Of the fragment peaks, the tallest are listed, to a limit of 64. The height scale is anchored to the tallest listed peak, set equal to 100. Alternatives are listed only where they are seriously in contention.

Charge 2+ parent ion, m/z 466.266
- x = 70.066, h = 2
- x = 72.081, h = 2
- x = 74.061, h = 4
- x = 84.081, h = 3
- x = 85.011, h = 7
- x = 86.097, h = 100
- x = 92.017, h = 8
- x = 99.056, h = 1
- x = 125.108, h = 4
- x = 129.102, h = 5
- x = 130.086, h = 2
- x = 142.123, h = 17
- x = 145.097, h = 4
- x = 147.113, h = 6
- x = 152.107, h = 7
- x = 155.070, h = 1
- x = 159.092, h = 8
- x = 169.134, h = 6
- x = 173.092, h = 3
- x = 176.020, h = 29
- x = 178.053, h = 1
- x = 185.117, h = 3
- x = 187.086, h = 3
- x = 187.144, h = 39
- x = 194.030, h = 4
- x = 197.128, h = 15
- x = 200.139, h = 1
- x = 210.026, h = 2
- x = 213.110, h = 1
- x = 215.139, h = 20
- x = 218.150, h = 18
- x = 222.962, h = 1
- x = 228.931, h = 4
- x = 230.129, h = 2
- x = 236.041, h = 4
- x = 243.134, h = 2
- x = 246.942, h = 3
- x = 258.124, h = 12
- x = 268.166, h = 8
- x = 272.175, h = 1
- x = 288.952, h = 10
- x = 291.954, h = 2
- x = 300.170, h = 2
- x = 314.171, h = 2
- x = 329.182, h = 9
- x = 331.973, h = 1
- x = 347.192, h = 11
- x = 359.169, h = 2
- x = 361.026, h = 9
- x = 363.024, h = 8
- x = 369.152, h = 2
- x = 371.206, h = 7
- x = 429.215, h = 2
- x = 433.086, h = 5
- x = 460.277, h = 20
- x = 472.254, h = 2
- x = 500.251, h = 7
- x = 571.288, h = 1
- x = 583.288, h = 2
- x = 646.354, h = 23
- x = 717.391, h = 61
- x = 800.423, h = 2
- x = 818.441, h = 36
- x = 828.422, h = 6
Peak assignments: y1 147.11, y2 218.15, y3 347.19, y4 460.28, y5 646.35, y6 717.39, y7 818.44, b2 215.14, b4 472.25, y1-H2O 129.10, y1-NH3 130.09, y2-H2O 200.14, y3-H2O 329.18, y7-H2O 800.42, b2-H2O 197.13, b3-H2O 268.17, a2 187.14, int. TA-CO 145.10, int. TA 173.09, int. AW-CO 230.13, int. LE 243.13, int. AW 258.12, int. WL-CO 272.18, int. WL 300.17, int. LEA 314.17, int. TAW 359.17, int. AWL 371.21, int. WLE 429.22, int. AWLE 500.25, imm T 74.06, imm K-NH3 84.08, imm L/I 86.10, imm W 159.09
Proposed peptide: LTAWLEAK
Probability correct: 0.99
Could also be: none found
Modified residues: none
Chemical formula: C44H70N10O12
Theoretical neutral mass: 930.5175 Da
Explained intensity: 73%
Backbone bonds with an ion: 7 of 7
Source protein: Small ribosomal subunit protein bS16 (rpsP, A5FKD9)
Taxon: Flavobacterium johnsoniae
Residues whose order the peaks leave open: none

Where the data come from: The biological source of the sample is Flavobacterium johnsoniae. Recorded for this sample: strain: CJ1827 (streptomycin-resistant derivative of ATCC 17061); material: cell lysate; medium: Casitone Yeast Extract (CYE); extract: anti-GFP co-immunoprecipitation after DSSO cross-linking. Protease used: trypsin. Instrument | Q Exactive Plus. These are deconvoluted peaks, so an ion of higher charge, the precursor included, can appear at its 1+ m/z.